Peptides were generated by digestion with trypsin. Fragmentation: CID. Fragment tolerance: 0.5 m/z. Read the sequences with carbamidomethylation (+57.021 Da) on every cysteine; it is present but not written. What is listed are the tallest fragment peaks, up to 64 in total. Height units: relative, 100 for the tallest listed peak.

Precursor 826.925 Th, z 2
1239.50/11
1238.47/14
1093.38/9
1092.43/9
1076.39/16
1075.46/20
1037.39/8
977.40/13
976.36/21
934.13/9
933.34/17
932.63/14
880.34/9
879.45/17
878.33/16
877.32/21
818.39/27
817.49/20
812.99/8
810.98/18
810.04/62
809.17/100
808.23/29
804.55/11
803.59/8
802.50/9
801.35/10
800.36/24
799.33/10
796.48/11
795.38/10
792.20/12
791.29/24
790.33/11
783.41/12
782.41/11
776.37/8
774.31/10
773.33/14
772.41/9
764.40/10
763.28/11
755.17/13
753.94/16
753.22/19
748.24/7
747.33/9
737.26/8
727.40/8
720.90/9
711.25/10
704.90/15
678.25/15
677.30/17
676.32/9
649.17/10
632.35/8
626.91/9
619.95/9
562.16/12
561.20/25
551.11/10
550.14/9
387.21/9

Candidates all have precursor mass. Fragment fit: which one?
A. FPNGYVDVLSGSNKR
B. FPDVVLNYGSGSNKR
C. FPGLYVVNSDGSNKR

The answer is C.

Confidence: confident
Fragment annotation:
561.20 → y5
763.28 → y7 +SD
877.32 → y8 +N
976.36 → y9 +V
1075.46 → y10 +V
1238.47 → y11 +Y
619.95 → y11++
704.90 → y13++ +GL
677.30 → b6
776.37 → b7 +V
1092.43 → b10 +NSD
387.21 → a4
550.14 → a5
676.32 → y6 or y12++
562.16 → y5 isotope
1076.39 → y10 isotope
1239.50 → y11 isotope